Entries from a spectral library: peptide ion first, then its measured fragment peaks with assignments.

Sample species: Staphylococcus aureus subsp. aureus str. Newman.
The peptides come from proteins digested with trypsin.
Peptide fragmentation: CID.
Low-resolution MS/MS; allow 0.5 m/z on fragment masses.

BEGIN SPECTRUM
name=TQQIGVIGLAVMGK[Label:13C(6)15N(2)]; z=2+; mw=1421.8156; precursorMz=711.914
Ion m/z | Int. | label
:--- | :--- | :---
230.05 | 984 | b2
343.20 | 1015 | y3
353.28 | 233 | 
358.15 | 1396 | b3
442.31 | 923 | y4
443.31 | 661 | 
453.34 | 266 | b4-H2O
454.34 | 240 | 
471.39 | 2070 | b4
494.43 | 357 | 
510.54 | 296 | 
512.53 | 219 | 
513.37 | 1498 | y5
528.45 | 294 | b5
561.47 | 261 | 
588.40 | 1331 | 
592.41 | 422 | 
597.41 | 1094 | y12++
609.46 | 731 | 
610.41 | 815 | b6-NH3
625.40 | 240 | 
626.50 | 643 | y6
627.35 | 1802 | b6
652.84 | 254 | 
660.61 | 316 | 
661.56 | 334 | y13++
682.59 | 557 | 
683.48 | 5996 | y7
685.50 | 847 | 
694.50 | 847 | 
702.89 | 1445 | precursor-H2O++
722.54 | 546 | b7-H2O
723.53 | 332 | 
740.44 | 2153 | b7
762.55 | 265 | 
780.50 | 299 | b8-NH3
795.71 | 748 | 
796.58 | 5488 | y8
797.63 | 426 | 
826.84 | 237 | 
828.81 | 380 | 
844.30 | 232 | 
845.45 | 303 | 
859.11 | 265 | 
878.61 | 292 | y9-NH3
882.88 | 216 | 
888.61 | 564 | 
892.57 | 351 | b9-H2O
895.04 | 236 | 
895.68 | 1904 | y9
910.58 | 1214 | b9
937.17 | 235 | 
951.70 | 1043 | 
952.67 | 10000 | y10
953.76 | 325 | y10 isotope
981.60 | 1251 | b10
987.62 | 361 | 
1065.19 | 1245 | 
1065.86 | 3757 | y11
1080.62 | 1309 | b11
1176.59 | 521 | 
1192.69 | 461 | 
1193.79 | 5142 | y12
1211.89 | 576 | 
END SPECTRUM
Estimated probability: 99%

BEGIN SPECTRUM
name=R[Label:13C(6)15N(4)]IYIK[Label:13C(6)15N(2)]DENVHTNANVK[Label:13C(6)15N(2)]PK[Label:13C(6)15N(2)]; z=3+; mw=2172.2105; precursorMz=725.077
Ion m/z | Int. | label
:--- | :--- | :---
234.17 | 1059 | y2-H2O
252.17 | 1505 | y2
353.18 | 891 | 
354.23 | 1109 | 
412.20 | 847 | 
495.33 | 824 | 
503.70 | 927 | 
512.70 | 2292 | y9++
540.25 | 1081 | y14+++
552.18 | 916 | 
556.33 | 925 | b4
561.51 | 1304 | 
566.60 | 1011 | 
578.43 | 2229 | 
579.41 | 972 | 
596.21 | 1771 | 
609.61 | 1802 | 
619.34 | 898 | y11++
629.96 | 1621 | 
635.02 | 1216 | b10-H2O++
635.82 | 1235 | 
643.98 | 5576 | b10++
661.36 | 1346 | 
662.30 | 865 | 
667.70 | 1400 | 
672.30 | 1214 | y6
673.45 | 892 | 
674.09 | 1683 | 
674.84 | 1334 | 
675.59 | 906 | 
679.65 | 2333 | 
683.73 | 1442 | 
684.49 | 1493 | 
685.59 | 1693 | b11-H2O++
689.39 | 1461 | 
692.46 | 1357 | b5
693.65 | 1782 | 
694.56 | 1101 | 
706.34 | 5229 | 
707.35 | 6880 | 
708.42 | 1394 | 
713.16 | 5776 | 
713.88 | 846 | 
716.09 | 1791 | 
786.60 | 2416 | y7
787.41 | 1017 | y7 isotope
807.50 | 3735 | b6
808.57 | 886 | b6 isotope
835.26 | 1184 | 
844.21 | 3035 | b14++
870.74 | 1382 | 
879.46 | 1653 | 
884.77 | 3650 | b15-H2O++
885.67 | 1236 | 
887.57 | 2048 | y8
892.85 | 922 | 
893.68 | 10000 | b15++
936.57 | 817 | b7
952.40 | 3149 | 
953.23 | 3850 | 
961.42 | 9971 | b16++
962.05 | 4712 | 
1024.61 | 1462 | y9
1149.72 | 1415 | b9
END SPECTRUM
Estimated probability: 99%

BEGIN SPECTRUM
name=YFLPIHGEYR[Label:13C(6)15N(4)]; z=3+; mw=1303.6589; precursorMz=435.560
Ion m/z | Int. | label
:--- | :--- | :---
136.04 | 233 | 
283.12 | 2107 | a2
284.17 | 130 | 
311.10 | 1274 | b2
335.99 | 419 | 
348.16 | 285 | y2
386.16 | 196 | 
392.64 | 105 | 
397.82 | 251 | 
424.31 | 227 | b3
441.35 | 565 | y7++
488.66 | 127 | 
497.83 | 10000 | y8++
531.93 | 153 | 
532.89 | 254 | 
534.28 | 347 | y4
571.36 | 2372 | y9++
591.27 | 126 | 
647.40 | 140 | 
671.36 | 238 | y5
END SPECTRUM
Estimated probability: 99%

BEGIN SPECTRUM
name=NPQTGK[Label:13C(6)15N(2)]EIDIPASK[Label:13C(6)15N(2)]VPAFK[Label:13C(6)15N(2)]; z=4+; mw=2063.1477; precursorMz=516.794
Ion m/z | Int. | label
:--- | :--- | :---
185.17 | 234 | 
213.18 | 238 | 
320.83 | 633 | 
410.33 | 384 | 
421.54 | 293 | 
424.61 | 399 | 
434.57 | 561 | 
457.31 | 290 | 
459.59 | 858 | 
462.01 | 297 | 
464.34 | 229 | 
470.32 | 783 | y4
471.52 | 334 | y4 isotope
477.46 | 327 | 
480.85 | 3408 | y9++
483.94 | 963 | 
488.30 | 10000 | 
489.02 | 375 | 
491.06 | 329 | 
492.68 | 750 | 
493.38 | 6685 | 
494.34 | 218 | 
496.40 | 498 | 
497.64 | 630 | 
498.40 | 718 | 
499.39 | 575 | 
500.54 | 232 | 
501.22 | 309 | 
503.94 | 2869 | 
504.94 | 284 | 
507.45 | 1527 | 
508.30 | 5342 | 
536.53 | 370 | 
537.41 | 1685 | y10++
542.10 | 1033 | y15+++
569.53 | 401 | 
575.69 | 3445 | y16+++
594.91 | 5522 | y11++
606.65 | 259 | 
612.67 | 2201 | 
618.44 | 1257 | y17+++
631.61 | 473 | 
634.41 | 263 | b6
642.65 | 606 | 
643.62 | 247 | 
644.74 | 463 | 
650.78 | 3555 | y18+++
651.57 | 1279 | 
668.42 | 270 | 
672.00 | 283 | 
673.02 | 480 | 
683.17 | 296 | 
688.44 | 478 | 
689.48 | 265 | 
701.43 | 397 | 
715.88 | 608 | 
716.65 | 247 | 
729.46 | 406 | 
746.44 | 380 | 
763.43 | 263 | b7
764.50 | 215 | 
791.48 | 359 | 
819.45 | 1113 | 
820.41 | 396 | 
END SPECTRUM
Estimated probability: 99%

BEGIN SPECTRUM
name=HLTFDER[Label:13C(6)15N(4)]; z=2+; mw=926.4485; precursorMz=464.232
Ion m/z | Int. | label
:--- | :--- | :---
178.23 | 407 | 
185.18 | 1219 | y1
200.17 | 565 | 
223.11 | 1547 | a2
251.15 | 2939 | b2
272.17 | 760 | 
284.27 | 312 | 
313.21 | 749 | 
314.17 | 8901 | y2
383.39 | 391 | 
385.09 | 365 | 
416.89 | 558 | 
417.58 | 580 | 
428.33 | 353 | 
432.56 | 426 | 
436.24 | 352 | 
440.14 | 304 | 
442.60 | 889 | 
445.55 | 453 | 
446.38 | 1198 | 
447.33 | 306 | 
448.81 | 911 | 
450.84 | 295 | 
452.10 | 3669 | 
455.12 | 9575 | precursor-H2O++
457.69 | 368 | 
475.84 | 297 | 
490.22 | 2290 | 
491.10 | 583 | 
523.52 | 3616 | 
538.62 | 303 | 
544.57 | 387 | 
546.61 | 482 | 
547.42 | 340 | 
550.54 | 624 | 
552.90 | 447 | 
556.45 | 5508 | 
557.13 | 1475 | 
569.66 | 326 | 
572.56 | 857 | 
574.63 | 506 | 
576.38 | 484 | y4
580.11 | 1403 | 
581.20 | 3066 | 
582.04 | 1974 | 
596.26 | 1793 | b5-H2O
597.60 | 345 | 
608.02 | 834 | 
614.32 | 10000 | b5
617.07 | 1603 | 
617.98 | 309 | 
624.70 | 583 | 
625.47 | 546 | 
630.66 | 398 | 
656.43 | 909 | 
658.29 | 609 | 
659.29 | 539 | 
676.41 | 419 | 
677.39 | 5933 | y5
685.45 | 645 | 
734.72 | 1231 | 
735.54 | 1234 | 
743.50 | 408 | b6
790.44 | 1376 | y6
END SPECTRUM
Estimated probability: 98%